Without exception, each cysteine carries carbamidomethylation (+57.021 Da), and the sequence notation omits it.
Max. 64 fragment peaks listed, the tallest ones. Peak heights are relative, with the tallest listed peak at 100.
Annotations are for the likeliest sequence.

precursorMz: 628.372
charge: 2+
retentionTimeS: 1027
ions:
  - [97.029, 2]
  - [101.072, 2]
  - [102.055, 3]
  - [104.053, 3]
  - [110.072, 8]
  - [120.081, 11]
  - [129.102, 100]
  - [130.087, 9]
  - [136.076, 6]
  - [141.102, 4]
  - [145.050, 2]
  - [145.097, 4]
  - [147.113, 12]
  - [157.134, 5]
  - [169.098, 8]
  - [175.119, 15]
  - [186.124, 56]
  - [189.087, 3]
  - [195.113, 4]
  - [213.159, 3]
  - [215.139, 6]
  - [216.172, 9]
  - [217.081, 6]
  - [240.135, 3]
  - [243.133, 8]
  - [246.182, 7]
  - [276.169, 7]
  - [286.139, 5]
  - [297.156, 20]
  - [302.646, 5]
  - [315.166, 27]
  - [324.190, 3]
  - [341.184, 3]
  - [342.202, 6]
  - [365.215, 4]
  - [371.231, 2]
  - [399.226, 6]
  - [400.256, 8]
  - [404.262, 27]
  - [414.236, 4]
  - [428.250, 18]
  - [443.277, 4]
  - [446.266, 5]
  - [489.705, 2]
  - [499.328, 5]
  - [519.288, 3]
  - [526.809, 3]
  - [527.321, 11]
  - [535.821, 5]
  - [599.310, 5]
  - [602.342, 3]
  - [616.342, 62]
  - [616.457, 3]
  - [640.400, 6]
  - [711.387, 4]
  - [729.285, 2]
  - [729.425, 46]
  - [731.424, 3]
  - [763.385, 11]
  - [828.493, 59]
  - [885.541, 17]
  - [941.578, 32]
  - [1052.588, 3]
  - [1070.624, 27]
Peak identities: 102.06 [imm. E], 169.10 [b2-17], 175.12 [y1], 186.12 [b2], 213.16 [internal IV], 215.14 [internal EI-28], 243.13 [internal EI], 276.17 [y2], 297.16 [b3-18], 315.17 [b3], 324.19 [internal EIV-18], 341.18 [internal PDK], 342.20 [internal EIV], 365.22 [y6^2], 371.23 [internal KEI], 400.26 [a4], 404.26 [y3], 428.25 [b4], 499.33 [a5], 519.29 [y4], 526.81 [y9-18^2], 527.32 [b5], 535.82 [y9^2], 599.31 [y5-17], 616.34 [y5], 640.40 [b6], 729.43 [y6], 828.49 [y7], 941.58 [y8], 1070.62 [y9]
Suggested sequence: GKEIVLPDKTR (99%)
Modifications: none
Elemental formula: C55H98N16O17
Theoretical neutral mass: 1254.7296 Da
Share of listed intensity explained: 64%
Bond coverage: 9 of 10
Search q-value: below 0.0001
Protein: Carboxymethylenebutenolidase homolog (EmuJ_000517350, A0A068XZM5)
Position in protein: 32-42
Stretches of unproven order: G1-K2

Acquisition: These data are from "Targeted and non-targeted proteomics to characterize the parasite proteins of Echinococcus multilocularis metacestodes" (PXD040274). The biological material was derived from Echinococcus multilocularis. Sample details: material: metacestode vesicle tissue; method: nanoLC C18, Q Exactive, data-dependent label-free. Protein digestion was performed with trypsin. The fragmentation method was HCD.